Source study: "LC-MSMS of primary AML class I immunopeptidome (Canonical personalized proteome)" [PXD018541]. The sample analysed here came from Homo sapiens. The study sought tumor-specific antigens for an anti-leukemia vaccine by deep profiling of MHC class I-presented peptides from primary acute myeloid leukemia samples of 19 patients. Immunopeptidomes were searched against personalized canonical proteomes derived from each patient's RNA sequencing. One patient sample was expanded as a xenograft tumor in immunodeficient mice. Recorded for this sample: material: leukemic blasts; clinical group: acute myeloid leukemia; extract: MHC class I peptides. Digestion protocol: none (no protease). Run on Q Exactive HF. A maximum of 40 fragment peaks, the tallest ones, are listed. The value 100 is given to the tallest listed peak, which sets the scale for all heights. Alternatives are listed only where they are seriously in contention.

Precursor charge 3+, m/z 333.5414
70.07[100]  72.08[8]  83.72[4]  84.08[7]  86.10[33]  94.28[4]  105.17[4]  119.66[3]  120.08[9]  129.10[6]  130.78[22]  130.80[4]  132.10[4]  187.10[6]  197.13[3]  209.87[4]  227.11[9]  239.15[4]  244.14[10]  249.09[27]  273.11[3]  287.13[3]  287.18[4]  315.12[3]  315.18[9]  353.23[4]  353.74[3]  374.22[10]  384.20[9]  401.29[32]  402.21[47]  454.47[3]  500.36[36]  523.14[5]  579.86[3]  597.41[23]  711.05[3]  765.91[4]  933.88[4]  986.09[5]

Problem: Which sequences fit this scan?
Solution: SRASPVRLL (high, 99%)

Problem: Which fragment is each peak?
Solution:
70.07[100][immonium P]  72.08[8][immonium V]  83.72[4][?]  84.08[7][?]  86.10[33][immonium L/I]  94.28[4][?]  105.17[4][?]  119.66[3][?]  120.08[9][?]  129.10[6][?]  130.78[22][?]  130.80[4][?]  132.10[4][y(1)]  187.10[6][?]  197.13[3][int PV]  209.87[4][?]  227.11[9][b(2)-NH3]  239.15[4][?]  244.14[10][b(2)]  249.09[27][?]  273.11[3][?]  287.13[3][?]  287.18[4][a(3)]  315.12[3][?]  315.18[9][b(3)]  353.23[4][int PVR]  353.74[3][?]  374.22[10][a(4)]  384.20[9][b(4)-H2O]  401.29[32][y(3)]  402.21[47][b(4)]  454.47[3][?]  500.36[36][y(4)]  523.14[5][?]  579.86[3][?]  597.41[23][y(5)]  711.05[3][?]  765.91[4][?]  933.88[4][?]  986.09[5][?]

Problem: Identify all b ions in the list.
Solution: b2, b3 and b4.